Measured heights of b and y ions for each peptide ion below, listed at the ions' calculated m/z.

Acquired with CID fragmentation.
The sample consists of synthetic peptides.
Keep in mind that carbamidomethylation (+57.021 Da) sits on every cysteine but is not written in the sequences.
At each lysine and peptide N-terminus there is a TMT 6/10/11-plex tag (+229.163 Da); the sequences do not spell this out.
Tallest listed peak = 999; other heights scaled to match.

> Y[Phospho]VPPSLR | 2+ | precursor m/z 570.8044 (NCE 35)
175.119 ... 280 [y1]
236.648 ... 20 [y4++]
288.203 ... 260 [y2]
334.708 ... 30 [y6++]
375.235 ... 120 [y3]
472.288 ... 210 [y4]
473.200 ... 999 [b1]
572.268 ... 40 [b2]
668.409 ... 270 [y6]
669.321 ... 260 [b3]
766.374 ... 40 [b4]
853.406 ... 180 [b5]
966.490 ... 100 [b6]

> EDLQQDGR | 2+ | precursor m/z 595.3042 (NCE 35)
232.140 ... 649 [y2]
347.167 ... 20 [y3]
359.213 ... 70 [b1]
474.240 ... 569 [b2]
475.226 ... 160 [y4]
587.324 ... 170 [b3]
603.284 ... 10 [y5]
715.382 ... 150 [b4]
716.369 ... 519 [y6]
831.396 ... 70 [y7]
843.441 ... 90 [b5]
958.468 ... 999 [b6]
1015.489 ... 50 [b7]

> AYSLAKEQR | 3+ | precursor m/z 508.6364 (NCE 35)
175.119 ... 60 [y1]
301.207 ... 20 [b1]
303.178 ... 280 [y2]
395.243 ... 10 [y4++]
430.761 ... 30 [y5++]
432.220 ... 10 [y3]
464.271 ... 70 [b2]
487.303 ... 549 [y6++]
530.819 ... 20 [y7++]
546.845 ... 130 [b6++]
551.303 ... 40 [b3]
611.366 ... 999 [b7++]
612.351 ... 180 [y8++]
664.387 ... 40 [b4]
675.395 ... 290 [b8++]
735.424 ... 20 [b5]
860.515 ... 10 [y5]

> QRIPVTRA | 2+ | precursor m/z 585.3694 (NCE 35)
358.229 ... 20 [b1]
362.737 ... 10 [b4++]
406.759 ... 20 [y7++]
412.271 ... 20 [b5++]
446.272 ... 10 [y4]
462.795 ... 20 [b6++]
514.330 ... 60 [b2]
540.846 ... 999 [b7++]
543.325 ... 80 [y5]
627.414 ... 30 [b3]
656.409 ... 100 [y6]
823.535 ... 10 [b5]
924.583 ... 40 [b6]

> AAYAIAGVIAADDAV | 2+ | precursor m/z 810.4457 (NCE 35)
419.177 ... 62 [y4]
490.214 ... 62 [y5]
535.308 ... 62 [b3]
561.251 ... 281 [y6]
606.345 ... 156 [b4]
674.336 ... 562 [y7]
719.429 ... 343 [b5]
773.404 ... 62 [y8]
790.466 ... 250 [b6]
830.425 ... 94 [y9]
847.488 ... 62 [b7]
901.463 ... 219 [y10]
946.556 ... 999 [b8]
1014.547 ... 62 [y11]
1059.640 ... 780 [b9]
1085.584 ... 94 [y12]
1130.677 ... 219 [b10]
1201.714 ... 62 [b11]
1319.684 ... 31 [y14]

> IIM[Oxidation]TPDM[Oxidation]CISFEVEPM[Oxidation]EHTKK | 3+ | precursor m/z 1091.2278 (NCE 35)
456.338 ... 166 [b2]
672.889 ... 999 [y7++]
704.421 ... 166 [b4]
786.945 ... 166 [y9++]
834.581 ... 166 [y3]
916.501 ... 333 [b6]
968.516 ... 166 [y12++]
1063.536 ... 999 [b7]
1178.591 ... 333 [y15++]
1284.631 ... 333 [y17++]
1336.651 ... 166 [b9]
1344.771 ... 666 [y7]
1408.673 ... 166 [y19++]
1448.704 ... 166 [b20++]
1927.905 ... 333 [b14]

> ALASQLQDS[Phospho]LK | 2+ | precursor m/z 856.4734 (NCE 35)
301.207 ... 130 [b1]
376.276 ... 869 [y1]
414.291 ... 260 [b2]
485.328 ... 200 [b3]
489.360 ... 450 [y2]
570.797 ... 60 [y7++]
572.361 ... 150 [b4]
614.313 ... 40 [y8++]
649.831 ... 70 [y9++]
656.358 ... 410 [y3]
700.419 ... 390 [b5]
706.373 ... 120 [y10++]
771.385 ... 400 [y4]
813.503 ... 999 [b6]
941.562 ... 230 [b7]
1012.528 ... 100 [y6]
1056.589 ... 759 [b8]
1140.586 ... 30 [y7]
1223.587 ... 40 [b9]
1227.618 ... 110 [y8]
1298.656 ... 100 [y9]
1336.671 ... 250 [b10]
1411.740 ... 30 [y10]

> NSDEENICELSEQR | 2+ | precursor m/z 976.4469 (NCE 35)
303.178 ... 170 [y2]
344.213 ... 110 [b1]
431.245 ... 90 [b2]
432.220 ... 40 [y3]
519.252 ... 140 [y4]
546.272 ... 999 [b3]
632.336 ... 370 [y5]
675.315 ... 270 [b4]
761.379 ... 120 [y6]
804.357 ... 360 [b5]
918.400 ... 380 [b6]
921.409 ... 360 [y7]
1031.484 ... 410 [b7]
1034.494 ... 160 [y8]
1148.536 ... 400 [y9]
1191.515 ... 150 [b8]
1277.579 ... 300 [y10]
1320.557 ... 400 [b9]
1406.622 ... 969 [y11]
1433.642 ... 270 [b10]
1520.674 ... 80 [b11]
1521.649 ... 170 [y12]
1608.681 ... 200 [y13]
1649.716 ... 290 [b12]
1777.775 ... 180 [b13]

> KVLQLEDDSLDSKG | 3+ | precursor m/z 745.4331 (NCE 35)
294.218 ... 30 [b1++]
343.752 ... 70 [b2++]
400.294 ... 140 [b3++]
433.297 ... 50 [y2]
464.323 ... 280 [b4++]
520.329 ... 609 [y3]
520.865 ... 200 [b5++]
585.387 ... 350 [b6++]
587.428 ... 50 [b1]
635.356 ... 310 [y4]
642.900 ... 659 [b7++]
686.497 ... 50 [b2]
700.414 ... 999 [b8++]
718.359 ... 20 [y11++]
799.581 ... 70 [b3]
800.472 ... 160 [b10++]
835.472 ... 280 [y6]
857.985 ... 599 [b11++]
901.501 ... 60 [b12++]
927.639 ... 70 [b4]
950.499 ... 210 [y7]
1040.723 ... 170 [b5]
1065.526 ... 140 [y8]
1169.766 ... 20 [b6]
1194.569 ... 70 [y9]
1284.793 ... 10 [b7]
1307.653 ... 50 [y10]
1399.820 ... 20 [b8]
1435.711 ... 10 [y11]
1548.795 ... 10 [y12]

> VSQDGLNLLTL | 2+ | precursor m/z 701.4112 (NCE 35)
233.150 ... 88 [y2]
329.239 ... 264 [b1]
346.234 ... 59 [y3]
459.318 ... 176 [y4]
544.329 ... 999 [b3]
573.361 ... 88 [y5]
659.356 ... 88 [b4]
686.445 ... 176 [y6]
829.462 ... 88 [b6]
858.493 ... 88 [y8]
943.505 ... 118 [b7]
1056.589 ... 235 [b8]
1073.584 ... 88 [y10]
1169.673 ... 352 [b9]

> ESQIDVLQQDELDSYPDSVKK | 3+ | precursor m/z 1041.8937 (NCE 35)
359.213 ... 40 [b1]
367.270 ... 20 [y2++]
376.276 ... 80 [y1]
416.805 ... 20 [y3++]
446.245 ... 40 [b2]
460.321 ... 729 [y4++]
517.834 ... 20 [y5++]
566.361 ... 150 [y6++]
574.303 ... 120 [b3]
647.892 ... 150 [y7++]
687.387 ... 110 [b4]
691.408 ... 999 [y8++]
733.534 ... 90 [y2]
748.922 ... 110 [y9++]
802.414 ... 460 [b5]
805.464 ... 130 [y10++]
832.602 ... 50 [y3]
869.985 ... 160 [y11++]
901.483 ... 430 [b6]
919.634 ... 190 [y4]
927.498 ... 60 [y12++]
991.528 ... 60 [y13++]
1014.567 ... 430 [b7]
1034.661 ... 20 [y5]
1055.557 ... 10 [y14++]
1112.099 ... 130 [y15++]
1131.714 ... 779 [y6]
1142.625 ... 310 [b8]
1161.633 ... 370 [y16++]
1219.147 ... 130 [y17++]
1270.684 ... 80 [b9]
1275.689 ... 80 [y18++]
1294.777 ... 80 [y7]
1339.718 ... 40 [y19++]
1374.703 ... 170 [b20++]
1381.809 ... 130 [y8]
1383.234 ... 130 [y20++]
1385.711 ... 220 [b10]
1496.836 ... 110 [y9]
1514.754 ... 80 [b11]
1609.920 ... 30 [y10]
1627.838 ... 20 [b12]
1738.963 ... 30 [y11]
1742.865 ... 300 [b13]
1829.897 ... 50 [b14]
1853.990 ... 10 [y12]
1992.960 ... 50 [b15]

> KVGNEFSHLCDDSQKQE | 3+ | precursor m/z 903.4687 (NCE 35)
343.752 ... 10 [b2++]
372.263 ... 10 [b3++]
429.284 ... 60 [b4++]
493.805 ... 230 [b5++]
567.340 ... 190 [b6++]
587.428 ... 140 [b1]
610.856 ... 250 [b7++]
619.780 ... 10 [y8++]
633.377 ... 160 [y3]
676.322 ... 30 [y9++]
679.385 ... 999 [b8++]
686.497 ... 60 [b2]
735.927 ... 559 [b9++]
743.518 ... 50 [b3]
744.851 ... 190 [y10++]
761.435 ... 80 [y4]
788.367 ... 100 [y11++]
815.942 ... 110 [b10++]
848.468 ... 659 [y5]
857.561 ... 70 [b4]
861.901 ... 90 [y12++]
873.456 ... 809 [b11++]
930.969 ... 689 [b12++]
963.494 ... 450 [y6]
974.485 ... 60 [b13++]
983.444 ... 10 [y14++]
986.604 ... 160 [b5]
1011.955 ... 30 [y15++]
1038.515 ... 140 [b14++]
1061.489 ... 90 [y16++]
1078.521 ... 270 [y7]
1133.672 ... 160 [b6]
1217.144 ... 20 [b15++]
1220.704 ... 290 [b7]
1238.552 ... 619 [y8]
1351.636 ... 310 [y9]
1357.763 ... 50 [b8]
1470.847 ... 20 [b9]
1488.695 ... 40 [y10]
1575.727 ... 30 [y11]
1722.795 ... 10 [y12]